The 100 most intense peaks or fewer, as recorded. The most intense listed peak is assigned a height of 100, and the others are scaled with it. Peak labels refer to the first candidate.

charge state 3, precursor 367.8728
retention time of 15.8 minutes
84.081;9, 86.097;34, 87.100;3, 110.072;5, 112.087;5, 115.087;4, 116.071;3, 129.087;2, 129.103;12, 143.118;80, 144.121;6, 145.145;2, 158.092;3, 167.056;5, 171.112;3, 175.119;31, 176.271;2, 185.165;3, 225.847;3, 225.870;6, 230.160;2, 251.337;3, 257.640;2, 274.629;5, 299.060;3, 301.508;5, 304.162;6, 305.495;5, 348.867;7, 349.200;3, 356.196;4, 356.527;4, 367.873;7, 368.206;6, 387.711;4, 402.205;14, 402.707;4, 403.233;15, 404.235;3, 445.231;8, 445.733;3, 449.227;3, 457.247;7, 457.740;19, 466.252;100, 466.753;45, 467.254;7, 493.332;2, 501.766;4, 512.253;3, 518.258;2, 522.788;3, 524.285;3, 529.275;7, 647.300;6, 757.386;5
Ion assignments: y1 at 175.12 | y2 at 304.16 | y3 at 403.23 | y4 at 518.26 | y5 at 647.30 | y6 2+ at 402.21 | y7 2+ at 466.25 | y8 3+ at 348.87 | b2 at 171.11 | y1-NH3 at 158.09 | y7-H2O 2+ at 457.25 | y7-NH3 2+ at 457.74 | a2 at 143.12 | precursor 3+ at 367.87 | int KRED at 529.28 | imm K-NH3 at 84.08 | imm L/I at 86.10 | imm R-NH3 at 112.09 | imm L/I M+1 at 87.10 | a2 M+1 at 144.12 | y8 3+ M+1 at 349.20 | precursor 3+ M+1 at 368.21 | y6 2+ M+1 at 402.71 | y3 M+1 at 404.24 | y7 2+ M+1 at 466.75 | y7 2+ M+2 at 467.25
Match: GIKREDVER
P(correct): 0.99
Elemental formula: C45H80N16O16
Precursor error: +2.5 ppm
Matched intensity: 78%
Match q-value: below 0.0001
Species: Streptomyces peucetius
Precursor neutral mass: 1100.597 Da

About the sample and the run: The sample under study is from Streptomyces peucetius subsp. caesius. Proteins were proteolysed with trypsin. Instrument used: Q Exactive HF. Fragmentation used: HCD.